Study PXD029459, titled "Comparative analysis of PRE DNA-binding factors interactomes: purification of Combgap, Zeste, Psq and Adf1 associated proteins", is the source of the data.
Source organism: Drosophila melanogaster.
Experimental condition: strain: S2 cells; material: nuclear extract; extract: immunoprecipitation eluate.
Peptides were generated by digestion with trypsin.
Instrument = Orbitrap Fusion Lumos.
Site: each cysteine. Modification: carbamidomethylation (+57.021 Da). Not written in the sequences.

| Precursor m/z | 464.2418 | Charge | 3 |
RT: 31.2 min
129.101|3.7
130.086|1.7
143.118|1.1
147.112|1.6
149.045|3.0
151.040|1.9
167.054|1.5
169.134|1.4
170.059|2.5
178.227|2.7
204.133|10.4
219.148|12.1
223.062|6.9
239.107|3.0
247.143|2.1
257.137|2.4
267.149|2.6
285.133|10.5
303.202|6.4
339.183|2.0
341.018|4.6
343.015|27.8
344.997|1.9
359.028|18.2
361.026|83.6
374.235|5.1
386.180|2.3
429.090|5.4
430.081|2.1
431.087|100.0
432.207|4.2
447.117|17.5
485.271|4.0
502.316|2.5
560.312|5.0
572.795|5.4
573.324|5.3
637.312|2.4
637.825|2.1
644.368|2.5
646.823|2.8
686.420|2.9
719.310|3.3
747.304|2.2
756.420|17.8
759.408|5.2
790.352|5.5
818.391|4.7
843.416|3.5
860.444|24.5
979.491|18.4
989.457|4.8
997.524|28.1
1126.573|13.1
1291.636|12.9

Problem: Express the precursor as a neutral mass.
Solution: Mass (neutral) 1389.704 Da, computed as (m/z − 1.00728) × 3.

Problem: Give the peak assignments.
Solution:
y1-H2O: 129.101
y1-NH3: 130.086
y1: 147.112
y2: 204.133
a2: 219.148
b2: 247.143
b4-H2O++: 257.137
y3: 303.202
y4: 374.235
internal FHT: 386.180
y5-NH3: 485.271
y11++: 572.795
y6: 573.324
y12-H2O++: 637.312
y7: 644.368
y8: 759.408
b7: 818.391
y9-NH3: 843.416
y9: 860.444
y10-H2O: 979.491
y11-H2O: 1126.573
y12: 1291.636

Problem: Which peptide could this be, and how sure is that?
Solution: VFFHTDAAQAVGK, firm

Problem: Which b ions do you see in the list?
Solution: b2 and b7.

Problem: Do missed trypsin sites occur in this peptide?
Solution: There are none.